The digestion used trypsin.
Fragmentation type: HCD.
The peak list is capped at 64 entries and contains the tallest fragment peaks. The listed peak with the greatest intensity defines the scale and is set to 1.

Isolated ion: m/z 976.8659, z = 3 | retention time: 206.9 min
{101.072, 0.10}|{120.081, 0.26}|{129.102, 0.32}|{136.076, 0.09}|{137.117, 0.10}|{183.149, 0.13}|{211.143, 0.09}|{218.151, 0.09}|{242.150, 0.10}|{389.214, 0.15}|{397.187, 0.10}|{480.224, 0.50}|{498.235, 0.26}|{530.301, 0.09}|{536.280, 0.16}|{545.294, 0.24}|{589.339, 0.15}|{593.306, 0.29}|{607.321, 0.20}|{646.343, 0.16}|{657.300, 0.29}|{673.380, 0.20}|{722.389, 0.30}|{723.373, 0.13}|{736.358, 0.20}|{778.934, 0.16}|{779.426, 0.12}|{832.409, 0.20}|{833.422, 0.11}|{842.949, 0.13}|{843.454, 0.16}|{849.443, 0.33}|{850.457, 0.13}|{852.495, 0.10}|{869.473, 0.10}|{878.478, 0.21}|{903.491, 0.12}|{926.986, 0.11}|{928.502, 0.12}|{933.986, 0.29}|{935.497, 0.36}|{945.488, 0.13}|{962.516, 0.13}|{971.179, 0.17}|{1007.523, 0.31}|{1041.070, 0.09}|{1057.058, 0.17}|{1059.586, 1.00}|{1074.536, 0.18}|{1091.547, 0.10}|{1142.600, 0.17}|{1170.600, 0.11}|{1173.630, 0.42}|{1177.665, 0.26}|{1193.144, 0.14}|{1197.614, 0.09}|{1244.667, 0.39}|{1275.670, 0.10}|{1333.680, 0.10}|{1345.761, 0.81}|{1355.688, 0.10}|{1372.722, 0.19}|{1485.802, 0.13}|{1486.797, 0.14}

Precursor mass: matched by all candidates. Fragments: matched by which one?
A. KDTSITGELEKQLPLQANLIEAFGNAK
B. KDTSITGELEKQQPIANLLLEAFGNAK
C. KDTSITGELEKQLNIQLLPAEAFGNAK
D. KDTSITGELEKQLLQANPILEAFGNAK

Chosen: D (KDTSITGELEKQLLQANPILEAFGNAK). In terms of matched b and y ions, the counts are 15 for A, 12 for B, 12 for C and 23 for D.

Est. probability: 0.99
Annotation: 1059.586 y10, 1173.630 y11, 1244.667 y12, 935.497 b17++, 849.443 y8, 129.102 y1-H2O, 722.389 b13++, 593.306 b11-NH3++, 120.081 imm F, 545.294 b5, 878.478 b16++, 607.321 y6, 736.358 y7, 832.409 b8, 1372.722 y13, 1074.536 b10, 971.179 prec-NH3+++, 843.454 b15++ isotope, 778.934 b14++, 646.343 b6, 536.280 y5, 389.214 y4, 1486.797 y14 isotope, 842.949 b15++, 1485.802 y14, 945.488 b9, 183.149 int PI-CO, 962.516 y9, 926.986 b17-NH3++, 242.150 int QL, 1355.688 y13-NH3, 869.473 b16-H2O++, 101.072 imm Q, 530.301 y10++, 218.151 y2, 211.143 int PI